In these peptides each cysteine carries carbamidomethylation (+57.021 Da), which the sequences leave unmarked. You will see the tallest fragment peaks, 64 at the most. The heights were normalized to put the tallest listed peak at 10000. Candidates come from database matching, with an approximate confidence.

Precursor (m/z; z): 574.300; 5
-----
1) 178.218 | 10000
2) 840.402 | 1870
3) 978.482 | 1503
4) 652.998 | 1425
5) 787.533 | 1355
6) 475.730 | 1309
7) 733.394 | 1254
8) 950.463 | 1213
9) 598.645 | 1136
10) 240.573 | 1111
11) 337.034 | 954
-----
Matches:
1) LGVDTIAK[+114.0429]YLDNIHLHPEEEKYR, 60%
Neutral mass: 2866.464 Da
Identified fragments:
y7: 950.463
y7²⁺: 475.730
y13²⁺: 840.402
y15²⁺ +YL: 978.482

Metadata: Sample origin: Homo sapiens. Sample details: strain: HEK293T; material: cells; genotype: mysterin RING finger and ATPase mutant (H4014N/K2426A/K2775A) overexpression; extract: K-ε-GG ubiquitin remnant peptide enrichment. enzyme=trypsin. The instrument in this experiment was Orbitrap Fusion Lumos; ions were fragmented by HCD.